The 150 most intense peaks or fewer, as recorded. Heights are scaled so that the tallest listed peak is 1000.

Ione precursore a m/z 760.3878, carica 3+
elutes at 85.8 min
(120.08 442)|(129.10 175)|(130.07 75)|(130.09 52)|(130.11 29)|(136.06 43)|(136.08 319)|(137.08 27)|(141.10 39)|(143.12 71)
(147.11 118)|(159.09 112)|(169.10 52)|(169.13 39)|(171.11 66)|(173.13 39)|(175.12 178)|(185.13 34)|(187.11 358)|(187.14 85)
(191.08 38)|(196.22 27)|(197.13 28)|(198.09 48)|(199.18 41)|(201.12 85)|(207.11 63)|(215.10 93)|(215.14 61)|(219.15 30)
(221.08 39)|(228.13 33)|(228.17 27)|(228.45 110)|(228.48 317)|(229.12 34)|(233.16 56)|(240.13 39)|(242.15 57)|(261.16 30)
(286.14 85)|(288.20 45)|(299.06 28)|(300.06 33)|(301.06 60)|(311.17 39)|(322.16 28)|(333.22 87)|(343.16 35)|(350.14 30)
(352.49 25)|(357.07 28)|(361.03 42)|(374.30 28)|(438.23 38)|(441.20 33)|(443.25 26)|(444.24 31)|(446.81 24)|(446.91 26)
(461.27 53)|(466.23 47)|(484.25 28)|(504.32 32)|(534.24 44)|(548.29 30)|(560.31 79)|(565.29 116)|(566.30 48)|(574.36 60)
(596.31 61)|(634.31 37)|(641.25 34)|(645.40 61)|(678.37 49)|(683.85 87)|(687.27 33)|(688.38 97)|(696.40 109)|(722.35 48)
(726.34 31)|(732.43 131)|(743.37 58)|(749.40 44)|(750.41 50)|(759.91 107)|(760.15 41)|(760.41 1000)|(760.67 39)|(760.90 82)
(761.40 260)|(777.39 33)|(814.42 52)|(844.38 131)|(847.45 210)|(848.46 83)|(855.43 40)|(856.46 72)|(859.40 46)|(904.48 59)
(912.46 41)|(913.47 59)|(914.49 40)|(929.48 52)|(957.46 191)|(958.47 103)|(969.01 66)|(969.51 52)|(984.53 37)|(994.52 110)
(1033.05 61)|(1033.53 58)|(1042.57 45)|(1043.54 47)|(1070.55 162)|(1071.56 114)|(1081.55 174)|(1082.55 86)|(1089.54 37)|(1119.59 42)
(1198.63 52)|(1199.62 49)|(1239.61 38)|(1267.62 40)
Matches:
- DVQESRELLQSFDSALQSVK	0.99
PTMs: none
Molecular formula: C97H159N27O36
Error: -1.1 ppm
Explained intensity: 35%
Bond coverage: 15 of 19
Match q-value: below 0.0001
Taxon: Homo sapiens
Precursor neutral mass: 2278.142 Da
Fragment annotation: 147.11: y1, 333.22: y3, 461.27: y4, 574.36: y5, 645.40: y6, 732.43: y7, 847.45: y8, 994.52: y9, 1081.55: y10, 904.48: y16++, 969.01: y17++, 1033.05: y18++, 215.10: b2, 343.16: b3, 844.38: b7, 957.46: b8, 1070.55: b9, 1198.63: b10, 129.10: y1-H2O, 130.09: y1-NH3, 228.17: y2-H2O, 444.24: y4-NH3, 596.31: y11-H2O++, 1267.62: b11-H2O, 634.31: b11-H2O++, 187.11: a2, 929.48: a8, 120.08: Imm-F, 130.11: y1-H2O iso1, 848.46: y8 iso1, 969.51: y17++ iso1, 1071.56: b9 iso1, 1082.55: y10 iso1

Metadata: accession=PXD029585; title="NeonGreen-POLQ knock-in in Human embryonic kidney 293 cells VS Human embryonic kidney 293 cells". The sample under study is from Homo sapiens. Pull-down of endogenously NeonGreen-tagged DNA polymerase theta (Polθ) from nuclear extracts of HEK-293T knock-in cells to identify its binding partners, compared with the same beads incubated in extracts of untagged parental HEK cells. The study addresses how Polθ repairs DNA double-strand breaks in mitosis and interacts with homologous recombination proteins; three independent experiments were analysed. Recorded for this sample: strain: HEK-293T; material: nuclear extract; extract: mNeonGreen-Trap immunoprecipitation. Peptides were generated by digestion with trypsin. Fragmentation: HCD; instrument: Orbitrap Exploris 480.